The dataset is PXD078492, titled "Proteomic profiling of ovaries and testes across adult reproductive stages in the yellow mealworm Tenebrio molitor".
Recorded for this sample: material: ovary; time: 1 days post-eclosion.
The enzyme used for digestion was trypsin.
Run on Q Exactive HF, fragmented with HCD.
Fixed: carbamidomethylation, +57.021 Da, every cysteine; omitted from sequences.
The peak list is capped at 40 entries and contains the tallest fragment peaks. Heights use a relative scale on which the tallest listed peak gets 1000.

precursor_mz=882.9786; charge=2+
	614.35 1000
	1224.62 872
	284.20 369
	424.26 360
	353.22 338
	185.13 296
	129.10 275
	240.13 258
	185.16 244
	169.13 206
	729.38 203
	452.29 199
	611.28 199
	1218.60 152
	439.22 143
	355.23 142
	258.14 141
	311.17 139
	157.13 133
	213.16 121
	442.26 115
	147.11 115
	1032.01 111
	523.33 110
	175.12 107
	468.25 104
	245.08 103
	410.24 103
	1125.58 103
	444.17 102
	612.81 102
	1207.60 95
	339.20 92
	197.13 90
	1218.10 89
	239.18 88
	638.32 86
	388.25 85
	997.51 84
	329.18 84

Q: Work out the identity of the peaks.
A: 129.10: y1-18 | 147.11: y1 | 157.13: a2 | 169.13: int. VP-28 | 185.13: b2 | 185.16: int. IV-28 | 197.13: int. VP | 213.16: int. IV | 258.14: y2-17 | 284.20: b3 | 311.17: int. VPN | 355.23: b4 | 388.25: y3 | 424.26: b5-18 | 442.26: b5 | 468.25: int. PELQ | 523.33: b6-18 | 611.28: int. PNNAVD | 612.81: y11^2 | 614.35: y5 | 729.38: y6 | 1207.60: y11-17 | 1224.62: y11

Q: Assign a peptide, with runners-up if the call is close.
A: AIVASVPNNAVDPELQK
ID confidence: 99%

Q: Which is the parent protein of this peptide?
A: MSP domain-containing protein (GEV33_013482, A0A8J6H8Q0), residues 148 to 164.

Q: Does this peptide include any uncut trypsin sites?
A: No site was missed.

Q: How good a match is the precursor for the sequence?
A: Calc. m/z 882.9782, error +0.5 ppm.